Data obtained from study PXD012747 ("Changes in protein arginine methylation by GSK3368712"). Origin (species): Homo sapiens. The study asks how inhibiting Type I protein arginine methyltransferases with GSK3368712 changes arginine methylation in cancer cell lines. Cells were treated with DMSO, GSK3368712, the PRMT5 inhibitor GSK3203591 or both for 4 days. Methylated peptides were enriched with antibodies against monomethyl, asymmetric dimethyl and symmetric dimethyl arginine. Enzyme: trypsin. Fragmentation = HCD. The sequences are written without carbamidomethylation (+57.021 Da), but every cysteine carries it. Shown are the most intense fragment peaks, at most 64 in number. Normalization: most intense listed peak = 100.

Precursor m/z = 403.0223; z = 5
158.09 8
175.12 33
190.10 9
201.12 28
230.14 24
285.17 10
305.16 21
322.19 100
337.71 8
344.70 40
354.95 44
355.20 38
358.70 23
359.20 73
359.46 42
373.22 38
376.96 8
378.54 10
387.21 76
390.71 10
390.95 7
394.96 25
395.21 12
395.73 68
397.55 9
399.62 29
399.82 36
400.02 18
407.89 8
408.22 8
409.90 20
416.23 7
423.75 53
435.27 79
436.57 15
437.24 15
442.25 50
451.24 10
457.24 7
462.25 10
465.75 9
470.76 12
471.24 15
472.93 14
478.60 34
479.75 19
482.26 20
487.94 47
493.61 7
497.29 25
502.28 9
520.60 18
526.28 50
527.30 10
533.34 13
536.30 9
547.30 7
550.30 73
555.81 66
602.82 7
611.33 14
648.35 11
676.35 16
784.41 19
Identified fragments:
- 175.12: y1 +R
- 322.19: y2 +F
- 435.27: y3 +I
- 550.30: y4 +D
- 784.41: y6 +PH
- 470.76: y7(2+) +R
- 527.30: y8(2+) +I
- 555.81: y9(2+) +G
- 648.35: y11(2+) +GQ
- 285.17: b3 +GR[Methyl]G
- 358.70: b7(2+)
- 387.21: b8(2+) +G
- 451.24: b9(2+) +Q
- 479.75: b10(2+) +G
- 536.30: b11(2+) +I
- 409.90: b12(3+) +R
- 442.25: b13(3+) +P
- 487.94: b14(3+) +H
- 526.28: b15(3+) +D
- 158.09: y1-17
- 305.16: y2-17
- 462.25: y7-17(2+)
- 547.30: y9-17(2+)
- 611.33: y10-17(2+)
- 471.24: b10-17(2+)
- 399.62: precursor-17(5+)
- 399.82: precursor-17(5+) M+1
- 400.02: precursor-17(5+) M+2
Ranking:
1) GR[Methyl]GR[Methyl]GGFGQGIRPHDIFR | 75%
Neutral mass: 2010.075 Da